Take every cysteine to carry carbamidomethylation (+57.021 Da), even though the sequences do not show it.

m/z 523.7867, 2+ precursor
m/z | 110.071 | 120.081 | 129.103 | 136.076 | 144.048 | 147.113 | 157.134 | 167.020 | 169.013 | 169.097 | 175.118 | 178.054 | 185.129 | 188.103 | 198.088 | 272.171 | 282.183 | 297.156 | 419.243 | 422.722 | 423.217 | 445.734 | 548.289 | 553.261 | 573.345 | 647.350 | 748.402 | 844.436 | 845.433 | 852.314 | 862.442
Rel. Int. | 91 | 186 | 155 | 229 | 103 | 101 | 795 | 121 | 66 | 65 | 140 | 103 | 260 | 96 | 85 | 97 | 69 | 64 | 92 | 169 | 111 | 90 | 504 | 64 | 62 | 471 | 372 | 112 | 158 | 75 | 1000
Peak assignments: 157.134 is a2, 175.118 is y1, 185.129 is b2, 419.243 is y3, 422.722 is y7-H2O^2+, 423.217 is y7-NH3^2+, 548.289 is y4, 647.350 is y5, 748.402 is y6, 844.436 is y7-H2O, 862.442 is y7
Top candidate: ALNTVEMLR
Match probability: 0.99
Calculated monoisotopic mass: 1045.5590 Da
Precursor mass error: -0.2 ppm
Share of listed intensity explained: 66%
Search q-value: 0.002
Source protein: DNA topoisomerase 3-beta-1 (TOP3B, O95985)
Organism: Homo sapiens
Precursor neutral mass: 1045.559 Da
Residues the ladder does not order: A1-L2, M7-L8

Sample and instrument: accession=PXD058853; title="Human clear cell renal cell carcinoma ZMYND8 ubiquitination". Source organism: Homo sapiens. Experimental condition: strain: HEK293T; material: cell lysate immunoprecipitate; genotype: overexpression of tagged ZMYND8, ubiquitin and SPOP. The protease here was trypsin. Mass spectrometer used: LTQ Orbitrap Elite. The peak lists were processed by MaxQuant, which moves fragments of known charge to their 1+ m/z.